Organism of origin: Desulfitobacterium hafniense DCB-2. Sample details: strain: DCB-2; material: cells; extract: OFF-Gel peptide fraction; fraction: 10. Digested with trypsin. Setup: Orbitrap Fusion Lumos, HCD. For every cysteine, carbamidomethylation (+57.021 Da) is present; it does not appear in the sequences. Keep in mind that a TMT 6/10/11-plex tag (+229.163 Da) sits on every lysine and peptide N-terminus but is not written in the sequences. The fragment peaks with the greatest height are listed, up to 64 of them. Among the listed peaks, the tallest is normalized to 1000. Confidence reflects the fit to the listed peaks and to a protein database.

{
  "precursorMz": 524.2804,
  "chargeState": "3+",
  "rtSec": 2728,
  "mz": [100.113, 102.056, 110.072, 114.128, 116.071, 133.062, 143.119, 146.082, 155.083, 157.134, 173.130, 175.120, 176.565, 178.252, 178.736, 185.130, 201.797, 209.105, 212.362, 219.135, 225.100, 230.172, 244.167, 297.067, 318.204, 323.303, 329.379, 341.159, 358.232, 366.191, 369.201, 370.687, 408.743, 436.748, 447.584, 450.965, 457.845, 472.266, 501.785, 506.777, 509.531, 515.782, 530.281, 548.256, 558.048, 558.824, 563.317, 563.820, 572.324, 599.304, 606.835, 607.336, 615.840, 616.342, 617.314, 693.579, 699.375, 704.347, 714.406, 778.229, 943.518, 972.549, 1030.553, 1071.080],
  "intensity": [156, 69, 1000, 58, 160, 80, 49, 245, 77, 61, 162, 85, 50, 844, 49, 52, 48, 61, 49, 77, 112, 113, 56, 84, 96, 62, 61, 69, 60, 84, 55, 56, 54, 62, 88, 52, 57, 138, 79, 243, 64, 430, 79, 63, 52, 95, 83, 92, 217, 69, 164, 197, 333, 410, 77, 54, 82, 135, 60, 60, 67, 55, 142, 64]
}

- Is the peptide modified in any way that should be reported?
  No.

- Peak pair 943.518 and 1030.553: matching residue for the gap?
  They sit 87.035 apart, and that matches serine (S) (residue mass 87.032).

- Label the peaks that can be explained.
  {"102.056": "imm(E)", "110.072": "imm(H)", "133.062": "y1", "230.172": "tag ion", "341.159": "y3", "436.748": "b6²⁺", "472.266": "b7²⁺", "506.777": "b8-H2O²⁺", "515.782": "b8²⁺", "563.317": "b9-H2O²⁺", "563.820": "b9-H2O²⁺ isotope", "572.324": "b9²⁺", "606.835": "b10-H2O²⁺", "607.336": "b10-H2O²⁺ isotope", "615.840": "b10²⁺", "616.342": "b10²⁺ isotope", "714.406": "b4", "943.518": "b7", "1030.553": "b8"}

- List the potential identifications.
  1) REAQSAASLSHAN (98%)

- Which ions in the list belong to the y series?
  y1 and y3.

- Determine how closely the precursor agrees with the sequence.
  Theory gives m/z 524.2760; the error is then +8.4 ppm.

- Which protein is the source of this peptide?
  non-specific serine/threonine protein kinase (Dhaf_3844, B8FS72), residues 56 to 68.